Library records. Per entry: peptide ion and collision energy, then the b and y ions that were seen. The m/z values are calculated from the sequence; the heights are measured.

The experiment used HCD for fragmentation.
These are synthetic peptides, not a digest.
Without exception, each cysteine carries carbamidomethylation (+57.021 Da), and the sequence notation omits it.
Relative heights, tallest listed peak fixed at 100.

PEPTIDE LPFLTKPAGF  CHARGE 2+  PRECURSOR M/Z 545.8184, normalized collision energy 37
[166.086]=11 "y1"
[211.144]=20 "b2"
[223.108]=7 "y2"
[294.145]=4 "y3"
[358.213]=25 "b3"
[391.198]=100 "y4"
[471.297]=3 "b4"
[489.276]=26 "y9^2"
[519.293]=24 "y5"
[620.340]=32 "y6"
[733.424]=43 "y7"
[880.493]=34 "y8"
[977.545]=3 "y9"

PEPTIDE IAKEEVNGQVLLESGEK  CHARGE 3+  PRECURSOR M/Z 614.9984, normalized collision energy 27
[147.113]=5 "y1"
[185.128]=10 "b2"
[276.155]=1 "y2"
[313.223]=2 "b3"
[331.671]=2 "y6^2"
[333.177]=6 "y3"
[388.213]=10 "y7^2"
[392.714]=4 "b7^2"
[420.209]=21 "y4"
[421.224]=10 "b8^2"
[437.748]=3 "y8^2"
[442.266]=3 "b4"
[485.254]=21 "b9^2"
[501.777]=1 "y9^2"
[534.788]=13 "b10^2"
[549.251]=41 "y5"
[571.309]=7 "b5"
[587.309]=1 "y11^2"
[591.330]=3 "b11^2"
[662.336]=80 "y6"
[670.377]=13 "b6"
[775.420]=100 "y7"
[784.420]=7 "b7"
[829.933]=7 "y15^2"
[841.441]=6 "b8"
[865.452]=6 "y16^2"
[874.488]=46 "y8"
[969.500]=24 "b9"
[1002.547]=3 "y9"
[1059.568]=4 "y10"
[1068.568]=11 "b10"
[1173.611]=1 "y11"
[1181.652]=2 "b11"

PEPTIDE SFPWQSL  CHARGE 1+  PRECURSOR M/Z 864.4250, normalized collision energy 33
[132.102]=15 "y1"
[235.108]=20 "b2"
[332.160]=18 "b3"
[347.193]=39 "y3"
[518.240]=6 "b4"
[533.272]=12 "y4"
[630.325]=100 "y5"
[646.298]=6 "b5"

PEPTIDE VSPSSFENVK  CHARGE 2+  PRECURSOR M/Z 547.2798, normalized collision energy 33
[147.113]=16 "y1"
[187.108]=22 "b2"
[246.181]=4 "y2"
[360.224]=11 "y3"
[454.230]=100 "y8^2"
[489.267]=10 "y4"
[497.746]=5 "y9^2"
[636.335]=15 "y5"
[723.367]=52 "y6"
[810.399]=90 "y7"
[907.452]=48 "y8"
[994.484]=8 "y9"

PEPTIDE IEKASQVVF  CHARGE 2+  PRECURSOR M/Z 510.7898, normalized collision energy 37
[166.086]=100 "y1"
[243.134]=19 "b2"
[265.155]=33 "y2"
[329.182]=16 "b6^2"
[371.229]=8 "b3"
[378.716]=3 "b7^2"
[428.250]=4 "b8^2"
[442.266]=17 "b4"
[529.298]=6 "b5"
[650.351]=2 "y6"
[657.357]=45 "b6"
[756.425]=35 "b7"
[778.446]=3 "y7"
[855.493]=2 "b8"